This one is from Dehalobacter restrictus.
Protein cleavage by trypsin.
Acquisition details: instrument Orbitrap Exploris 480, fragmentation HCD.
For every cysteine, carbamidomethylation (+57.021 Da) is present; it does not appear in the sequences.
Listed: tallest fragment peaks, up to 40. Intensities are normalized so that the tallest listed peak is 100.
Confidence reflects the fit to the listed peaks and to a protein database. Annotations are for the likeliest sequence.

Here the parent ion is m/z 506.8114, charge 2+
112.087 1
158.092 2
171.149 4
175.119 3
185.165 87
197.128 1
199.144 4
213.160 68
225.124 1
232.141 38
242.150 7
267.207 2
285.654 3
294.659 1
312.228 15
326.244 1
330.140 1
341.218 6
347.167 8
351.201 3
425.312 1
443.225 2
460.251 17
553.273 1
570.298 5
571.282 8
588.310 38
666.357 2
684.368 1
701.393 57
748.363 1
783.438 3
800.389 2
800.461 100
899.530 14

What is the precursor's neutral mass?
Result 1011.608 Da; calc: (m/z − 1.00728) × 2.

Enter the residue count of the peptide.
The peptide has 9 residues.

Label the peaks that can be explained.
y1 (175.12); y2 (232.14); y3 (347.17); y4 (460.25); y5 (588.31); y5(2+) (294.66); y6 (701.39); y6(2+) (351.20); y7 (800.46); y8 (899.53); b2 (213.16); b3 (312.23); b4 (425.31); y1-17 (158.09); y3-17 (330.14); y4-17 (443.23); y5-18 (570.30); y5-17 (571.28); y5-18(2+) (285.65); y6-17 (684.37); y7-17 (783.44); a2 (185.17); int VV-28 (171.15); int VV (199.14); int LQ (242.15); int VLQ (341.22); immonium R-17 (112.09)

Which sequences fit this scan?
{"IVVLQIDGR": "99%"}

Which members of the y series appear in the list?
y1, y2, y3, y4, y5, y6, y7 and y8.

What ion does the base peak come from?
You are looking at y7 at m/z 800.461, which corresponds to the last 7 residues (VLQIDGR), charge 1+.

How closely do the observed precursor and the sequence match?
That is an error of +0.6 ppm, since the calculated m/z is 506.8111.